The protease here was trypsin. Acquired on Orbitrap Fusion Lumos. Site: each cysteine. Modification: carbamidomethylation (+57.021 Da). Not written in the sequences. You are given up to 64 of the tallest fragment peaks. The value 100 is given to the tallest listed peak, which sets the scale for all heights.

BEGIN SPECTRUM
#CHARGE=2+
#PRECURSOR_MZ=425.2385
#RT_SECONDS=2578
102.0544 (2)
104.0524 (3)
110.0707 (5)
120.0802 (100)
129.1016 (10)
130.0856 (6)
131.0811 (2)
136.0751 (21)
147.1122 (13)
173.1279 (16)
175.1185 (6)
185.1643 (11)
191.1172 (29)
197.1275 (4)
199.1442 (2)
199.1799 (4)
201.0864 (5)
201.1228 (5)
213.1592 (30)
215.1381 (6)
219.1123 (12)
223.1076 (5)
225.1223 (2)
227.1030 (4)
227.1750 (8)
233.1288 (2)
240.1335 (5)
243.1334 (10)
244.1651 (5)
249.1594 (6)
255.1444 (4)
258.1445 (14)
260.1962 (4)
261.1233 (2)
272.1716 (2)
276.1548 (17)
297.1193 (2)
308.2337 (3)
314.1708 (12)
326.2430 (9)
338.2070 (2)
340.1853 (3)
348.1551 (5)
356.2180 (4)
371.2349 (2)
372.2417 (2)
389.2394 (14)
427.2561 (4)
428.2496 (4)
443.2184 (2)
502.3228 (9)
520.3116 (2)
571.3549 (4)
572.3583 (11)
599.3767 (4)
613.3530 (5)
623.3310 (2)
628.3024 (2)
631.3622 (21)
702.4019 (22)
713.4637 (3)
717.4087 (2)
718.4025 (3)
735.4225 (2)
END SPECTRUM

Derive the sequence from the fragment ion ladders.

Converting the precursor at m/z 425.2385 (2+) to neutral mass gives 848.462 Da.

y series, C-terminal residue first, counted from water plus a proton (19.018):
y1 147.1122: +128.0944 = K
y2 276.1548: +129.0426 = E
y3 389.2394: +113.0846 = L/I
y4 502.3228: +113.0834 = L/I
y5 631.3622: +129.0394 = E
y6 702.4019: +71.0397 = A
From the last y ion to the whole peptide (MH+): 147.07 = F

Reading the b ions from the N-terminus, with a proton (1.007) as the start:
b2 219.1123: +218.1050 = a gap consistent with A + F
b3 348.1551: +129.0428 = E

The matching sequence is FAEIIEK, which has a calculated mass of 848.464 Da. The masses do not tell L from I, so that choice is not read from the ladders.

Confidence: almost certain
Assigned peaks: 102.0544 -> imm(E), 120.0802 -> imm(F), 129.1016 -> y_1-H2O, 130.0856 -> y_1-NH3, 147.1122 -> y_1, 191.1172 -> a_2, 199.1799 -> internal II-CO, 201.0864 -> internal AE, 215.1381 -> internal EI-CO, 219.1123 -> b_2, 225.1223 -> internal EI-H2O, 227.1750 -> internal II, 243.1334 -> internal EI, 258.1445 -> y_2-H2O, 276.1548 -> y_2, 314.1708 -> internal AEI, 338.2070 -> internal EII-H2O, 348.1551 -> b_3, 356.2180 -> internal EII, 389.2394 -> y_3, 427.2561 -> internal AEII, 502.3228 -> y_4, 613.3530 -> y_5-H2O, 631.3622 -> y_5, 702.4019 -> y_6